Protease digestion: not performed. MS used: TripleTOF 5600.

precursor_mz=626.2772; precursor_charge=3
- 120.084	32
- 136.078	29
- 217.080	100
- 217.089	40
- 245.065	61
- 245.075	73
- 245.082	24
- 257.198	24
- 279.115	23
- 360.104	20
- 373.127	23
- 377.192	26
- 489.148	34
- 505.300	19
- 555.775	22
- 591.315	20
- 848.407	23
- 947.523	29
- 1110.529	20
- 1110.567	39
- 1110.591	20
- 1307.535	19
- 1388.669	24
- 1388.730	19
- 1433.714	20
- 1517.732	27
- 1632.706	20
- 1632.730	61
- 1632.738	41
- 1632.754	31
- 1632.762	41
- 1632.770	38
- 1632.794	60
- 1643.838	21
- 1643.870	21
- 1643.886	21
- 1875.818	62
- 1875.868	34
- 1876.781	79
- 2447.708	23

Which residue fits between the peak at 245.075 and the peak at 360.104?
Gap of 115.029 observed, consistent with residue mass 115.027 for aspartate (D).

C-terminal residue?
T (threonine).

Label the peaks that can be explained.
377.192: y3 | 505.300: y4 | 848.407: y7 | 947.523: y8 | 1110.567: y9 | 555.775: y9^2 | 1388.669: y11 | 1517.732: y12 | 1632.754: y13 | 245.075: b2 | 360.104: b3 | 489.148: b4 | 217.080: a2 | 136.078: Imm-Y

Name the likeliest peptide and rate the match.
DEDEMFYVDLDKKET
Posterior probability: 99%